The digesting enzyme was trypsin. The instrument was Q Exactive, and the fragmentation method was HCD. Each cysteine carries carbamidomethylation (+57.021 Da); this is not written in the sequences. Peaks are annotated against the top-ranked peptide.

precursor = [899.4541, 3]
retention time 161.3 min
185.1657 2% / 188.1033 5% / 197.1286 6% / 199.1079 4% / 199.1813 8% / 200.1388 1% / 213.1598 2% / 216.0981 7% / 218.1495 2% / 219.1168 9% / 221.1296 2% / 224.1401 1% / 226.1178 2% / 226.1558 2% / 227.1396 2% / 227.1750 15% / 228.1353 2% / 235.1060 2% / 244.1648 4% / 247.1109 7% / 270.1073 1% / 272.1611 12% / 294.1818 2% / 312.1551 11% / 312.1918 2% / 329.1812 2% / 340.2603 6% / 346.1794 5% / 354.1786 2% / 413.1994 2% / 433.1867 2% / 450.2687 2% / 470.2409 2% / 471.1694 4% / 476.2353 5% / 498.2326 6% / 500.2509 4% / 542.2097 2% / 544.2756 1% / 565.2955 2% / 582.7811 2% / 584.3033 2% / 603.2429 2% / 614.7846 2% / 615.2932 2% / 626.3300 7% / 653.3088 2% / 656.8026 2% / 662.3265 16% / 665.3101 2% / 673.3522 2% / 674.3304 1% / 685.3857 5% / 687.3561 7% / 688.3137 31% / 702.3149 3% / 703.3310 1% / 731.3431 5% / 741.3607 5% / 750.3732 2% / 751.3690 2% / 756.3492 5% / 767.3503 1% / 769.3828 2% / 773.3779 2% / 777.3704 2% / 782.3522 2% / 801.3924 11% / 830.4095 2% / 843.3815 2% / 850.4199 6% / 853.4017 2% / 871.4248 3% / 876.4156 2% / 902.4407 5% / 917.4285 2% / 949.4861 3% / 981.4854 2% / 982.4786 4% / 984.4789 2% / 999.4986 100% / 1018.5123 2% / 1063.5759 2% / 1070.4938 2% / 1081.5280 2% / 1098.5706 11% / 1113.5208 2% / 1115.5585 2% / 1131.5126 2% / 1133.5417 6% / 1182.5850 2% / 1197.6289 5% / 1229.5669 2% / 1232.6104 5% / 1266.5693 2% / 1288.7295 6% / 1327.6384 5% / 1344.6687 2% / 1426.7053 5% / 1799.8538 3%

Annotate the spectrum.
  218.1495 y2
  476.2353 y4
  688.3137 y6
  801.3924 y7
  902.4407 y8
  999.4986 y9
  500.2509 y9 2+
  1098.5706 y10
  1197.6289 y11
  1344.6687 y12
  1799.8538 y17
  272.1611 b3
  769.3828 b7
  750.3732 b14 2+
  200.1388 y2-H2O
  329.1812 y3-H2O
  981.4854 y9-H2O
  982.4786 y9-NH3
  1081.5280 y10-NH3
  1327.6384 y12-NH3
  1426.7053 y13-NH3
  450.2687 b5-H2O
  565.2955 b6-H2O
  751.3690 b7-H2O
  741.3607 b14-H2O 2+
  244.1648 a3
  197.1286 int(PV)
  199.1079 int(TP)
  219.1168 int(VM(+15.99)-CO)
  226.1558 int(KP)
  247.1109 int(VM(+15.99))
  270.1073 int(PGD)
  294.1818 int(PTL-H2O)
  312.1551 int(PVD)
  312.1918 int(PTL)
  346.1794 int(VM(+15.99)V)
  413.1994 int(TPVD)
  471.1694 int(PDEE)
  498.2326 int(PVDW)
  542.2097 int(PDEEA)
  603.2429 int(PGDSVM(+15.99))
  626.3300 int(PVDWK)
  653.3088 int(PTLPDE)

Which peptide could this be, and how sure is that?
1. VATPVDWKPGDSVM(+15.99)VVPTLPDEEAK [99%]

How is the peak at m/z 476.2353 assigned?
The ion observed at m/z 476.2353 is y4. It represents the last 4 residues (EEAK), charge 1+.

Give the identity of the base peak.
The ion observed at m/z 999.4986 is y9. It represents the last 9 residues (PTLPDEEAK), charge 1+.

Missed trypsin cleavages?
No, none.